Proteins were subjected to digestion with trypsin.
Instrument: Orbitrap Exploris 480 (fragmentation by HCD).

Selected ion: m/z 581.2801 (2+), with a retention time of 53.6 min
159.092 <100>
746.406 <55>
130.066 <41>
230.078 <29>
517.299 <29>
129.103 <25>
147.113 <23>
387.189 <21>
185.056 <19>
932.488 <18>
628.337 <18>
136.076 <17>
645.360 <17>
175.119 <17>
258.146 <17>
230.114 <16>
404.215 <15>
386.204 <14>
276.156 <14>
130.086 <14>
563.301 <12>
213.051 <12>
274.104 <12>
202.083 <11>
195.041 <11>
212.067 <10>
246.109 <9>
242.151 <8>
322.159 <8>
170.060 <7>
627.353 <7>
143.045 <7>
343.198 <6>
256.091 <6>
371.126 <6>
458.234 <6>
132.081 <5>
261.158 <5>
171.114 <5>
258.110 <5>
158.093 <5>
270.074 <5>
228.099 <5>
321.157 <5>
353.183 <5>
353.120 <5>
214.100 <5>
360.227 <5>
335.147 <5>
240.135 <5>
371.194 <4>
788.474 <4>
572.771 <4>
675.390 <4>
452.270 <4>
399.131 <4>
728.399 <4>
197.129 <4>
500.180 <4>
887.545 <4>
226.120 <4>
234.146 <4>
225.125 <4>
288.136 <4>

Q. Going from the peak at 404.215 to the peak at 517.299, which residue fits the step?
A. The gap amounts to 113.084; the matching residue is leucine or isoleucine (L/I) at residue mass 113.084.

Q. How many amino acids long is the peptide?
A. Length: 9 residues.

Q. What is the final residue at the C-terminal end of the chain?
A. K, that is, lysine.

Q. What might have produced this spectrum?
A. DNWTQLQEK (very high, 99%)

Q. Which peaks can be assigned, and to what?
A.
* 129.103 = y(1)-H2O
* 130.086 = y(1)-NH3
* 147.113 = y(1)
* 159.092 = immonium W
* 202.083 = a(2)
* 212.067 = b(2)-H2O
* 213.051 = b(2)-NH3
* 230.078 = b(2)
* 230.114 = internal TQ
* 242.151 = internal QL
* 258.110 = internal QE
* 258.146 = y(2)-H2O
* 276.156 = y(2)
* 288.136 = internal WT
* 343.198 = internal TQL
* 353.183 = internal LQE-H2O
* 371.194 = internal LQE
* 386.204 = y(3)-H2O
* 387.189 = y(3)-NH3
* 399.131 = b(3)-NH3
* 404.215 = y(3)
* 458.234 = y(7)-NH3(2+)
* 500.180 = b(4)-NH3
* 517.299 = y(4)
* 572.771 = prec-NH3(2+)
* 627.353 = y(5)-H2O
* 628.337 = y(5)-NH3
* 645.360 = y(5)
* 728.399 = y(6)-H2O
* 746.406 = y(6)
* 932.488 = y(7)

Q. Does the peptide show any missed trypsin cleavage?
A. It has none.

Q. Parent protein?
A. Spectrin alpha chain (A0A8R2C711), residues 874 to 882 (other genes whose proteins hold it: 4).